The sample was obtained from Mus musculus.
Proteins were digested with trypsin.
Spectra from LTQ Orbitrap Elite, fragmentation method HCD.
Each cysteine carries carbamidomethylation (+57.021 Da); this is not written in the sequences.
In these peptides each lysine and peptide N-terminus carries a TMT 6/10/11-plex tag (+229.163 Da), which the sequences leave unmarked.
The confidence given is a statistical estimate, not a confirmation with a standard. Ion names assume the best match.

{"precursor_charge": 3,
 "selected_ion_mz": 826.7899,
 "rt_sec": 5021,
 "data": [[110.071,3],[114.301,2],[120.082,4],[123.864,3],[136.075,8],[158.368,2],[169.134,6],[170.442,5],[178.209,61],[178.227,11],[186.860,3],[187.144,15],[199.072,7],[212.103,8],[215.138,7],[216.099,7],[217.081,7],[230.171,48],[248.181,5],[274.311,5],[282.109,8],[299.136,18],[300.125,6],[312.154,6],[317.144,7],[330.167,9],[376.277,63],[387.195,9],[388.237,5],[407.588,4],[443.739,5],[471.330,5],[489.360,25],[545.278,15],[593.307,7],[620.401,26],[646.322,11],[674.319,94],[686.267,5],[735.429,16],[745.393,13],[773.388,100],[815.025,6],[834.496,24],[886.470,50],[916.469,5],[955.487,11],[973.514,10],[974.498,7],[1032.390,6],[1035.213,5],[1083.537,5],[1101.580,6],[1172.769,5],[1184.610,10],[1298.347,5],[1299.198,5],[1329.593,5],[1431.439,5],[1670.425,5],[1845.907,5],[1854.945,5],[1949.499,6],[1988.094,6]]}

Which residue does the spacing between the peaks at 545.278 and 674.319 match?
Spacing 129.041 -> glutamate (E), residue mass 129.043.

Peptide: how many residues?
Its length is 18 residues.

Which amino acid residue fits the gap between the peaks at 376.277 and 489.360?
Between the peaks lies a gap of 113.083, matching leucine or isoleucine (L/I), for which the residue mass is 113.084.

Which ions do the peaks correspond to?
internal TI-CO: 187.144
internal DT-H2O: 199.072
internal TI: 215.138
internal SQ: 216.099
internal DT: 217.081
intact tag: 230.171
internal SQT-H2O: 299.136
internal TID-H2O: 312.154
internal SQT: 317.144
internal TID: 330.167
y1: 376.277
a2: 388.237
y2: 489.360
b3: 545.278
y3: 620.401
a4: 646.322
b4: 674.319
y4: 735.429
a5: 745.393
b5: 773.388
y5: 834.496
b6: 886.470
b7-H2O: 955.487
b9-H2O: 1184.610

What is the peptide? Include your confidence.
#1 DAEEVISQTIDTIVDMIK (confident)